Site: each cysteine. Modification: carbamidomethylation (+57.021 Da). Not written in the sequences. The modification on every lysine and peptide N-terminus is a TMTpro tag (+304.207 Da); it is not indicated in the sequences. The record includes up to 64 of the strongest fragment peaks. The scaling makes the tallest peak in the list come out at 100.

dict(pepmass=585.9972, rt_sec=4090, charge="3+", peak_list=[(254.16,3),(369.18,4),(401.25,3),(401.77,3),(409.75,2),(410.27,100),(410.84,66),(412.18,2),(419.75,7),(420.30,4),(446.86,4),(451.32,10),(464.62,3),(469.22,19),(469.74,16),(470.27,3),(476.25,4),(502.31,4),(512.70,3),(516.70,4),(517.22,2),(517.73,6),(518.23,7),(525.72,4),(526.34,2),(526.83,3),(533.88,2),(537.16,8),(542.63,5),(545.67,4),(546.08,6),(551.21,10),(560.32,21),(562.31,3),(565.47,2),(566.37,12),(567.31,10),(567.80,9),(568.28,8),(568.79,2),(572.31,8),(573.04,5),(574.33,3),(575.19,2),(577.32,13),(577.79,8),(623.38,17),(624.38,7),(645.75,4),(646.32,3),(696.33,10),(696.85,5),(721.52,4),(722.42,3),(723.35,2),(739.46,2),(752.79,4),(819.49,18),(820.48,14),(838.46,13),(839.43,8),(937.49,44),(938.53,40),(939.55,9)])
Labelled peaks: [(410.27, "y5++"), (419.75, "b5++"), (451.32, "y1"), (469.22, "b6++"), (566.37, "y2"), (567.80, "b8++"), (623.38, "y3"), (624.38, "y3 iso1"), (819.49, "y5"), (838.46, "b5"), (839.43, "b5 iso1"), (937.49, "b6")]
Candidates:
  FAAEDVPVGDK, secure
Modified residues: only the fixed ones | Chemical formula: C67[13C]14H128N14[15N]4O24 | Error: -0.1 ppm | Explained intensity: 42% | Backbone bonds with an ion: 5 of 10 | Protein match: Putative cytochrome P450 hydroxylase (KY5_3596, A0A291QAY8) | Location: 290-300 | Protein's organism: Streptomyces formicae

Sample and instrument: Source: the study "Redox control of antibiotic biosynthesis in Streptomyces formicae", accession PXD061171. Biological source: Streptomyces formicae. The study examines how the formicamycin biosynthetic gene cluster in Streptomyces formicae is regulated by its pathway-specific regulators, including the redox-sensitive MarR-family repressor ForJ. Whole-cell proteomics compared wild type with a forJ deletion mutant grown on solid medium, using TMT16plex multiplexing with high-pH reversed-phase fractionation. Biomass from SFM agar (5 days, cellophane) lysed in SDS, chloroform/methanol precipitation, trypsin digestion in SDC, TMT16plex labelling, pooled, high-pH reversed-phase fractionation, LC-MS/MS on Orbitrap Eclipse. The sample: material: whole-cell biomass; medium: SFM agar; time: 5 days growth. The protein sample was treated with trypsin for digestion. The instrument in this experiment was Orbitrap Eclipse; ions were fragmented by CID. Fragments were measured at unit resolution, so match them within 0.5 m/z.